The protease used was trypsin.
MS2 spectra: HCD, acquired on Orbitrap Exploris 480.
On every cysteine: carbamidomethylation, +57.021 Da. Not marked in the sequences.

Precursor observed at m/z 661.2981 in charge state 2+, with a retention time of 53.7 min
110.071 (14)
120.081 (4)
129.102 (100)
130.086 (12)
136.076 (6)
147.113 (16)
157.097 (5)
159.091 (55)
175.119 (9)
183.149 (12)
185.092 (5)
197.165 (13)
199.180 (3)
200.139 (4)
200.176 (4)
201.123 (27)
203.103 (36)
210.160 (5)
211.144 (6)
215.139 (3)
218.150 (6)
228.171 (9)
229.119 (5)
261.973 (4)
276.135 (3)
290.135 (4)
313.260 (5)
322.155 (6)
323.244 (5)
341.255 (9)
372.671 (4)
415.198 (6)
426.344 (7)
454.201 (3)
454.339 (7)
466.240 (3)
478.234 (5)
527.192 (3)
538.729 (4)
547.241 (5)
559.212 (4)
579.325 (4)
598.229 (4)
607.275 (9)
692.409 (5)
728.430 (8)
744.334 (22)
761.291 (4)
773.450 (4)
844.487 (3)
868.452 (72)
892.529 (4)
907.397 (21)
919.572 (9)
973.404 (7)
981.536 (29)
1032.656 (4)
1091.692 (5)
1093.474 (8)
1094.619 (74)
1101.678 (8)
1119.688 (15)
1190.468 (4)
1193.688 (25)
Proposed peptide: DLWYHEEMAK
Conf.: 0.99
PTMs: none
Calculated monoisotopic mass: 1320.5809 Da
Matched intensity: 44%
Bond coverage: 8 of 9
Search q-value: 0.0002
Neutral mass: 1320.582 Da
Stretches of unproven order: D1-L2
Peak assignments:
110.071 (14) "imm H"
120.081 (4) "?"
129.102 (100) "y1-H2O"
130.086 (12) "y1-NH3"
136.076 (6) "imm Y"
147.113 (16) "y1"
157.097 (5) "?"
159.091 (55) "imm W"
175.119 (9) "?"
183.149 (12) "?"
185.092 (5) "?"
197.165 (13) "?"
199.180 (3) "?"
200.139 (4) "y2-H2O"
200.176 (4) "?"
201.123 (27) "a2"
203.103 (36) "?"
210.160 (5) "?"
211.144 (6) "?"
215.139 (3) "?"
218.150 (6) "y2"
228.171 (9) "?"
229.119 (5) "b2"
261.973 (4) "?"
276.135 (3) "?"
290.135 (4) "?"
313.260 (5) "?"
322.155 (6) "?"
323.244 (5) "?"
341.255 (9) "?"
372.671 (4) "y6(2+)"
415.198 (6) "b3"
426.344 (7) "?"
454.201 (3) "y7(2+)"
454.339 (7) "?"
466.240 (3) "?"
478.234 (5) "y4"
527.192 (3) "internal HEEM"
538.729 (4) "y8-NH3(2+)"
547.241 (5) "y8(2+)"
559.212 (4) "internal YHEE"
579.325 (4) "?"
598.229 (4) "?"
607.275 (9) "y5"
692.409 (5) "?"
728.430 (8) "?"
744.334 (22) "y6"
761.291 (4) "?"
773.450 (4) "?"
844.487 (3) "?"
868.452 (72) "?"
892.529 (4) "?"
907.397 (21) "y7"
919.572 (9) "?"
973.404 (7) "b7"
981.536 (29) "?"
1032.656 (4) "?"
1091.692 (5) "?"
1093.474 (8) "y8"
1094.619 (74) "?"
1101.678 (8) "?"
1119.688 (15) "?"
1190.468 (4) "?"
1193.688 (25) "?"